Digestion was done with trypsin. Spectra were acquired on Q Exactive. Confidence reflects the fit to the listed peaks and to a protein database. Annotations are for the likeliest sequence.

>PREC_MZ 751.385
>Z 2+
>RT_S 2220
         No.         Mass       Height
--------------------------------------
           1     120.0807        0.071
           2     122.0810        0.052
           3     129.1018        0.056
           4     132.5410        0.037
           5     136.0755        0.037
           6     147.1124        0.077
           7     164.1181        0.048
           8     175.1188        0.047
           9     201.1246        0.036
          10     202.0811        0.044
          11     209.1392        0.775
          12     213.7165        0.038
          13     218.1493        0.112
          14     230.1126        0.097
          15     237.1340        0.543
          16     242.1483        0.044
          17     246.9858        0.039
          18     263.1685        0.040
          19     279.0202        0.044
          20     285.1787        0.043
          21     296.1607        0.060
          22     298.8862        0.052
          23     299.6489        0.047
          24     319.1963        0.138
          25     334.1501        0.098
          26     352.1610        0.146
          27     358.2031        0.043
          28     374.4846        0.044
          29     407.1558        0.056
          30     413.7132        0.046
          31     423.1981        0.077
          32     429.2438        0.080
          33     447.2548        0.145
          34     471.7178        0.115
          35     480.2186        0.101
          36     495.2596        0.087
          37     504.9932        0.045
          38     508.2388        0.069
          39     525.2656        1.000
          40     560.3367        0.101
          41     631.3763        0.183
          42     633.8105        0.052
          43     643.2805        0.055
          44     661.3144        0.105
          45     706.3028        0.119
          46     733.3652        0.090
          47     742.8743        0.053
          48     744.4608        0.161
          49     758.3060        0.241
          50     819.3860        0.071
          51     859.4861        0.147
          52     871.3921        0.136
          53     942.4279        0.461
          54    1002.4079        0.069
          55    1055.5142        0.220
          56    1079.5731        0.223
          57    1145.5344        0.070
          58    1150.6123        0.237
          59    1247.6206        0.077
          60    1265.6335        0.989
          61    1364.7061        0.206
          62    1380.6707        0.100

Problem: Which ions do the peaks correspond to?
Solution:
147.1124: y_1
218.1493: y_2
319.1963: y_3
447.2548: y_4
560.3367: y_5
631.3763: y_6
744.4608: y_7
859.4861: y_8
1079.5731: y_10
1150.6123: y_11
1265.6335: y_12
1364.7061: y_13
237.1340: b_2
352.1610: b_3
423.1981: b_4
480.2186: b_5
643.2805: b_6
758.3060: b_7
871.3921: b_8
942.4279: b_9
471.7178: b_9(2+)
1055.5142: b_10
129.1018: y_1-18
201.1246: y_2-17
429.2438: y_4-18
1247.6206: y_12-18
334.1501: b_3-18
633.8105: b_12-18(2+)
209.1392: a_2
742.8743: p-17(2+)
230.1126: internal QT
242.1483: internal IQ
407.1558: internal DAGY
136.0755: Y immonium

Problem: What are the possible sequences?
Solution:
1. HVDAGYDIAIQTAK: almost certain

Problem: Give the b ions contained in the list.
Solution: b2, b3, b4, b5, b6, b7, b8, b9 and b10.

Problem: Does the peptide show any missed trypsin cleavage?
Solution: No, none.